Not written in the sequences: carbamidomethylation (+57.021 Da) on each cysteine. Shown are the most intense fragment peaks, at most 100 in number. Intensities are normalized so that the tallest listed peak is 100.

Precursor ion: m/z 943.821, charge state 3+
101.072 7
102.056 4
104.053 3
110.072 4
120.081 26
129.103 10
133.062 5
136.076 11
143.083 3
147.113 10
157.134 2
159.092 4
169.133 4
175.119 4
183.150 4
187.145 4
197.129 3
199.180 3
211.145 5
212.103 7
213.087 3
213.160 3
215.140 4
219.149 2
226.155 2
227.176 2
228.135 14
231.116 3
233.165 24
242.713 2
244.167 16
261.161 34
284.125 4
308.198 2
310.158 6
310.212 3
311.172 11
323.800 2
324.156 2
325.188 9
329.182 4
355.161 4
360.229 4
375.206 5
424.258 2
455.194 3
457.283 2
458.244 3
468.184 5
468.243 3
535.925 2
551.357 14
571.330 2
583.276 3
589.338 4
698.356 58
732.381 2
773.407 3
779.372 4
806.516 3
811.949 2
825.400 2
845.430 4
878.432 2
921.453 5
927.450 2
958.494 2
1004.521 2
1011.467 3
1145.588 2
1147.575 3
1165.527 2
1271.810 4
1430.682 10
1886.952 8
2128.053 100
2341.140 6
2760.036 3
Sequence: LFVQTIPDAALDALCDKLFPPEMPK - 90%
Chemical formula: C130H205N29O37S2; Explained intensity: 69%; Bonds covered: 10 of 24; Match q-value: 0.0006; From protein: DM10 domain-containing protein (Tb11.47.0006, Q387A9); Position in protein: 699-723; Taxon: Trypanosoma brucei; Measured neutral mass: 2828.441 Da
Fragment matches: 2128.053 -> y19 | 698.356 -> y6 | 261.161 -> b2 | 120.081 -> Imm-F | 233.165 -> a2 | 244.167 -> y2 | 228.135 -> internal VQ | 311.172 -> internal VQT-H2O | 129.103 -> y1-H2O | 147.113 -> y1 | 101.072 -> Imm-Q | 375.206 -> y3 | 211.145 -> internal IP | 355.161 -> internal PDAA | 284.125 -> internal PDA | 215.140 -> internal TI | 102.056 -> Imm-E | 360.229 -> b3 | 187.145 -> internal TI-CO | 845.430 -> y7 | 329.182 -> internal VQT | 589.338 -> b5 | 183.150 -> internal IP-CO | 455.194 -> internal PPEM | 773.407 -> y13 2+ | 468.243 -> internal PDAAL | 197.129 -> internal TI-H2O | 143.083 -> internal AA | 104.053 -> Imm-M | 583.276 -> internal PDAALD | 213.087 -> internal PD | 571.330 -> b5-H2O | 226.155 -> y2-H2O | 324.156 -> internal PPE

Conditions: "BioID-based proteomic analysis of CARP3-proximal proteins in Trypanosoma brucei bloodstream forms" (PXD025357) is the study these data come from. The sample originates from Trypanosoma brucei. Recorded for this sample: material: cells; time: bloodstream form. Digestion enzyme: trypsin. Instrument = Q Exactive. Where isotope peaks gave a fragment's charge, it was converted to its singly charged m/z.